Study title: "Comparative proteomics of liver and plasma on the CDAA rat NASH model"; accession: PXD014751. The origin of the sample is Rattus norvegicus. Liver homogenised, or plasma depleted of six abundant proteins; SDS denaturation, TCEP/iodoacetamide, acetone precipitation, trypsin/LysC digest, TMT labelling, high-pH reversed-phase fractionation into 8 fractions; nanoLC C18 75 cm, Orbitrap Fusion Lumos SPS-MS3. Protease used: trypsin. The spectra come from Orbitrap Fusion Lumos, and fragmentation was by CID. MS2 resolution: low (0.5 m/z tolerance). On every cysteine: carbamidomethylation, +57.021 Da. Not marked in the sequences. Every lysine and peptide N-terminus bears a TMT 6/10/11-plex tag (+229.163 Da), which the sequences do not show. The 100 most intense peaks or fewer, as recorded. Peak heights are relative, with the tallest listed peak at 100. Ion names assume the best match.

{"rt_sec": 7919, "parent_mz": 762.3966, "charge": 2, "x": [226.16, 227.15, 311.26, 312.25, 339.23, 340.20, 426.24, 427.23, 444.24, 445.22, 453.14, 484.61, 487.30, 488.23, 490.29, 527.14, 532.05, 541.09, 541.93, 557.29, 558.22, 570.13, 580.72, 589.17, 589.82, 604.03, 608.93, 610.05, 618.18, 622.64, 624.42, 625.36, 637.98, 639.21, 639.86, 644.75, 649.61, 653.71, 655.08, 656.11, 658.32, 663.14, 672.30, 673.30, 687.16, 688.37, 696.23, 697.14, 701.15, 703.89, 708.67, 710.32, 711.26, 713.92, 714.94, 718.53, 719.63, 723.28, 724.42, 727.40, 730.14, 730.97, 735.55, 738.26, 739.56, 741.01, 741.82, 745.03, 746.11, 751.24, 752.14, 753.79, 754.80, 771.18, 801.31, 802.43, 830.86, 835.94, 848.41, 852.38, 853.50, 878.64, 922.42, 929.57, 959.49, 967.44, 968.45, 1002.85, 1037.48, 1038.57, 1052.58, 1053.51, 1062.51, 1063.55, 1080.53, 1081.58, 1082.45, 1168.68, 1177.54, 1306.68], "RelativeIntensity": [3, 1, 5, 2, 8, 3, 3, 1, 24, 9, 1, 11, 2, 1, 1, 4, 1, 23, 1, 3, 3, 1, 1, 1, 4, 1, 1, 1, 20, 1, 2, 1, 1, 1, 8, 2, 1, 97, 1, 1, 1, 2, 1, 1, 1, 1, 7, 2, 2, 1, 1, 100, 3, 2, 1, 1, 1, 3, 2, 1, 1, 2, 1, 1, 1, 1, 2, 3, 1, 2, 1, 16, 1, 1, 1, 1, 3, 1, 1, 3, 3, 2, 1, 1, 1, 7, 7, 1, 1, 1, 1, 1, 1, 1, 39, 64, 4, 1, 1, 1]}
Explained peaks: y5 (444.24), y6 +L (557.29), b5 (723.28), b6 +E (852.38), b7 +D (967.44), b7(2+) (484.61), b8 +L (1080.53), b8(2+) (541.09), b10(2+) +PG (618.18), b11(2+) +A (653.71), b12(2+) +L (710.32), y5-H2O (426.24), y5-H2O M+1 (427.23), y5 M+1 (445.22)
Best candidate: AADHVEDLPGALS
Probability correct: 0.99
PTMs: only the fixed ones | Theoretical neutral mass: 1522.7830 Da | Cleavage: one end was not made by the enzyme